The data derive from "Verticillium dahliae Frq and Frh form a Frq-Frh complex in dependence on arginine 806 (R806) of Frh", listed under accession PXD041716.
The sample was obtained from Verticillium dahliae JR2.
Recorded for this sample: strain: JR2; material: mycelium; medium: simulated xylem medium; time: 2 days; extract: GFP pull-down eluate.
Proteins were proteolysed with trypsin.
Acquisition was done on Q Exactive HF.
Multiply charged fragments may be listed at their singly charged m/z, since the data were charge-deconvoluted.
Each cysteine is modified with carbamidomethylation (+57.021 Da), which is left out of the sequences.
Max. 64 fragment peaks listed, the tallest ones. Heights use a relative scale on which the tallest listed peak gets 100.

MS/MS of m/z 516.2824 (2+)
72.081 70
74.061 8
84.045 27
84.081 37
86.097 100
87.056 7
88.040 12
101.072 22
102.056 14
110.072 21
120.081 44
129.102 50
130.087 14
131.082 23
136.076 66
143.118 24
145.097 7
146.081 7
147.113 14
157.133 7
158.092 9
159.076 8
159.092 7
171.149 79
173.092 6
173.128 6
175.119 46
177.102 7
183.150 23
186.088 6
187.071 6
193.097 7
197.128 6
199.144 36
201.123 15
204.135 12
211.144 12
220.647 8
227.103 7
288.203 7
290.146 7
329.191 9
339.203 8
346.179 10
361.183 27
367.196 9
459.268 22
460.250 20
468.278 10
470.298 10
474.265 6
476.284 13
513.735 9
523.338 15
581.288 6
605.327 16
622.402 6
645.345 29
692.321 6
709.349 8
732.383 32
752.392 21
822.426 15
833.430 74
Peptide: VVTSWLNGR (90%)
Calculated monoisotopic mass: 1030.5560 Da
Precursor mass error: -5.6 ppm
Protein: Peptidyl-prolyl cis-trans isomerase (BJF96_g9547, A0A2J8BQY5)
Position in protein: 131-139
Termini: one end was not made by the enzyme
Order not shown by the fragments: L6-G8
Annotated peaks:
ion	m/z
Imm-L/I	86.097
a2	171.149
y7	833.430
Imm-V	72.081
y1	175.119
b2	199.144
y6	732.383
y5	645.345
y4	459.268
VT internal	201.123
y1-17	158.092
Imm-T	74.061
Imm-W	159.092
Imm-N	87.056
VT-28 internal	173.128